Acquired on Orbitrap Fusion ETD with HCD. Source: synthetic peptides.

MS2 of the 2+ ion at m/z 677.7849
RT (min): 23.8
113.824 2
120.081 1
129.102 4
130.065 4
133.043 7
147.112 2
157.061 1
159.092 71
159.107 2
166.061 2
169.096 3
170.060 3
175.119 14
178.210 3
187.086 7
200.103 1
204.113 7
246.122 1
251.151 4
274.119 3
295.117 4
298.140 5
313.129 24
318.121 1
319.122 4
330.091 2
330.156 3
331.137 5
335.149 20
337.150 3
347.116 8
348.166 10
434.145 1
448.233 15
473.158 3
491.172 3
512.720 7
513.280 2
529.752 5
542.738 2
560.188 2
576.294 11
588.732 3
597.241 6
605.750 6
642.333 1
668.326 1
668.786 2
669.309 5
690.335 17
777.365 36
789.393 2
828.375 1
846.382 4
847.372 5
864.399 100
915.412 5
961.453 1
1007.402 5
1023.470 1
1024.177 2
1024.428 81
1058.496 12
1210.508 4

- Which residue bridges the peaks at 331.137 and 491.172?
  The residue mass of cysteine (C) with carbamidomethylation is 160.031, which matches the gap of 160.035.

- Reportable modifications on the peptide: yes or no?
  Yes, the peptide bears carbamidomethylation on C4 and carbamidomethylation on C10.

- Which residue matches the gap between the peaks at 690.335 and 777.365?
  The observed gap, 87.030, agrees with the residue mass of serine (S), 87.032.

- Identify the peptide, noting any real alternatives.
  GSWC(+57.02)SSNQLC(+57.02)R - 99%

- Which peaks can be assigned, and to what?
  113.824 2 none
120.081 1 none
129.102 4 none
130.065 4 none
133.043 7 imm C(cam)
147.112 2 none
157.061 1 none
159.092 71 imm W
159.107 2 none
166.061 2 none
169.096 3 none
170.060 3 none
175.119 14 y1
178.210 3 none
187.086 7 none
200.103 1 none
204.113 7 none
246.122 1 int. SW-CO
251.151 4 none
274.119 3 int. SW
295.117 4 none
298.140 5 none
313.129 24 b3-H2O
318.121 1 y2-NH3
319.122 4 int. WC(+57.02)-CO
330.091 2 none
330.156 3 none
331.137 5 b3
335.149 20 y2
337.150 3 none
347.116 8 int. WC(+57.02)
348.166 10 none
434.145 1 int. SWC(+57.02)
448.233 15 y3
473.158 3 b4-H2O
491.172 3 b4
512.720 7 y8++
513.280 2 none
529.752 5 none
542.738 2 none
560.188 2 b5-H2O
576.294 11 y4
588.732 3 none
597.241 6 y9-NH3++
605.750 6 none
642.333 1 none
668.326 1 none
668.786 2 parent-H2O++
669.309 5 none
690.335 17 y5
777.365 36 y6
789.393 2 none
828.375 1 none
846.382 4 y7-H2O
847.372 5 y7-NH3
864.399 100 y7
915.412 5 none
961.453 1 none
1007.402 5 y8-NH3
1023.470 1 none
1024.177 2 none
1024.428 81 y8
1058.496 12 none
1210.508 4 y9

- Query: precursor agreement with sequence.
  The expected m/z is 677.7850, making the error -0.1 ppm.

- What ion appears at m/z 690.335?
  m/z 690.335, ion y5, the last 5 residues (NQLCR), charge 1+.

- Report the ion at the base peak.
  m/z 864.399: y7, the last 7 residues (SSNQLCR), charge 1+.

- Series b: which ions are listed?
  b3 and b4.